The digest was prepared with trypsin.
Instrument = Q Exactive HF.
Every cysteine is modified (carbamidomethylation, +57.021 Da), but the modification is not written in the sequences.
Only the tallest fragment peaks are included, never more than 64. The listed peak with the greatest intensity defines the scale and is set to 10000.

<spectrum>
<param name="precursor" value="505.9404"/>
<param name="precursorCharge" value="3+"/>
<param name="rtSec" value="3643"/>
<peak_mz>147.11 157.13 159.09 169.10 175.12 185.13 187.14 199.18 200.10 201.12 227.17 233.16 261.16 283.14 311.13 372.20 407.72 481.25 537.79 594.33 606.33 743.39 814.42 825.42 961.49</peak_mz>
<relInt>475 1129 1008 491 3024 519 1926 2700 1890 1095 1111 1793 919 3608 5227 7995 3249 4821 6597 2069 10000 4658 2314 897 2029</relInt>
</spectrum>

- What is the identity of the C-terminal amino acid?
  Arginine, written R.

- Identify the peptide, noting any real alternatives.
  EGAALLFAHGFNIR
Conf.: secure

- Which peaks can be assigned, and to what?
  [(157.13, "internal AL-CO"), (175.12, "y1"), (185.13, "internal AL"), (199.18, "internal LL-CO"), (200.10, "internal GAA"), (227.17, "internal LL"), (233.16, "internal LF-CO"), (261.16, "internal LF"), (311.13, "b4-H2O"), (372.20, "y6++"), (407.72, "y7++"), (481.25, "y8++"), (537.79, "y9++"), (594.33, "y10++"), (606.33, "y5"), (743.39, "y6"), (814.42, "y7"), (961.49, "y8")]

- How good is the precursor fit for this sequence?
  Compared with the calculated m/z (505.9404), the error amounts to 0.0 ppm.

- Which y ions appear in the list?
  y1, y5, y6, y7, y8, y9 and y10.

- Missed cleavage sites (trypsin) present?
  No missed cleavages.